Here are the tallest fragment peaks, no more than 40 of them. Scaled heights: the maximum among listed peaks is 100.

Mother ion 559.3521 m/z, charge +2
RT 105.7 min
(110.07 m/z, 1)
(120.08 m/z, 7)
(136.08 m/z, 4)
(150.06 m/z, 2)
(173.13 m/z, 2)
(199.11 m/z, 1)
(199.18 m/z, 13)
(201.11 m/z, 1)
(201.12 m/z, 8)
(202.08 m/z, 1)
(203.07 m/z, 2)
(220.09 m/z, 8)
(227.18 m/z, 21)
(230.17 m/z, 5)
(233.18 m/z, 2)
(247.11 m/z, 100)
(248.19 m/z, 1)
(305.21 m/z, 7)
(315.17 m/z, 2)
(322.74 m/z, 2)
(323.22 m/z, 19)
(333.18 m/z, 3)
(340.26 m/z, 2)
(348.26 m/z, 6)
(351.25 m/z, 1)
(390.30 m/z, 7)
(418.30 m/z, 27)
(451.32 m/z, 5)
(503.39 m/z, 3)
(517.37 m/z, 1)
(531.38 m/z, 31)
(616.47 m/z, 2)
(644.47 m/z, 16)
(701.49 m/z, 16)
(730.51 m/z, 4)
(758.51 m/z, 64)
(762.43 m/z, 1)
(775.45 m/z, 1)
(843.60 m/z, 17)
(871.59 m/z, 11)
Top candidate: (tmtpro)-LLLGGLPM
Match confidence: firm
Runners-up: n/a
Modifications: a TMTpro tag on the N-terminus
Monoisotopic mass: 1116.6901 Da
Error: -0.4 ppm
Explained intensity: 79%
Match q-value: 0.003
Species: Rattus norvegicus
Order taken from the database: none
Fragment assignments: y_1 (150.06); int. LL-CO (199.18); int. LL (227.18); y_2 (247.11); whole tag (305.21); a_1 (390.30); b_1 (418.30); a_2 (503.39); b_2 (531.38); a_3 (616.47); b_3 (644.47); b_4 (701.49); a_5 (730.51); b_5 (758.51); a_6 (843.60); b_6 (871.59)

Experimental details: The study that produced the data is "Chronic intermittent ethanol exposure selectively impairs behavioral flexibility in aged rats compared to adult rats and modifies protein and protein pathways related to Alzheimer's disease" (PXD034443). The sample was obtained from Rattus norvegicus. Recorded for this sample: material: hippocampus; time: young adult (8 weeks old at start); tmt mix: ethanol gavage and water gavage rats; fraction: 23. Protease used: trypsin. For these measurements the instrument was Q Exactive HF.